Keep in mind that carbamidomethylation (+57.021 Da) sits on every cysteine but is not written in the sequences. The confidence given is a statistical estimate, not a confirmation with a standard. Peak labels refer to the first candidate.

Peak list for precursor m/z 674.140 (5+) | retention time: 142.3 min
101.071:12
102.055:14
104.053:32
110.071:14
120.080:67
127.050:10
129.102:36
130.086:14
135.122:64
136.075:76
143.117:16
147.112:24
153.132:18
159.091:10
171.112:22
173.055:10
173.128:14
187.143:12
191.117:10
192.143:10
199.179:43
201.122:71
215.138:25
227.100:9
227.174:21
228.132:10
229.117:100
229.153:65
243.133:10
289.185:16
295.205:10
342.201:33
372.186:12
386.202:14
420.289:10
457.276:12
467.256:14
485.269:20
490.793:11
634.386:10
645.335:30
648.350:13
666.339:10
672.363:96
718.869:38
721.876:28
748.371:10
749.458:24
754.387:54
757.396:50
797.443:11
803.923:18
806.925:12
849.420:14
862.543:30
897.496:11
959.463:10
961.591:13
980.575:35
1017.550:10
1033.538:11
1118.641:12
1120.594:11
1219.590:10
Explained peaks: 147.112 is y1 +K; 289.185 is y3 +AA; 645.335 is y12 2+; 718.869 is y13 2+ +F; 754.387 is y14 2+ +A; 803.923 is y15 2+ +V; 229.117 is b2 +VE; 342.201 is b3 +I; 129.102 is y1-H2O; 130.086 is y1-NH3; 386.202 is y4-H2O; 201.122 is a2; 101.071 is immonium Q; 102.055 is immonium E; 120.080 is immonium F; 136.075 is immonium Y
Leading candidate: VEIIANDQGNRTTPSYVAFTDTERLIGDAAK at M+1
Estimated confidence: very low
Other candidates: VEIIAN[Deamidated]DQGNRTTPSYVAFTDTERLIGDAAK (very low); VEIIANDQGN[Deamidated]RTTPSYVAFTDTERLIGDAAK (very low); VEIIANDQ[Deamidated]GNRTTPSYVAFTDTERLIGDAAK (very low)
Precursor neutral mass: 3365.664 Da (M+1 peak)

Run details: Origin (species): Homo sapiens. The proteins had been digested by trypsin. The technique used to fragment the peptides was HCD.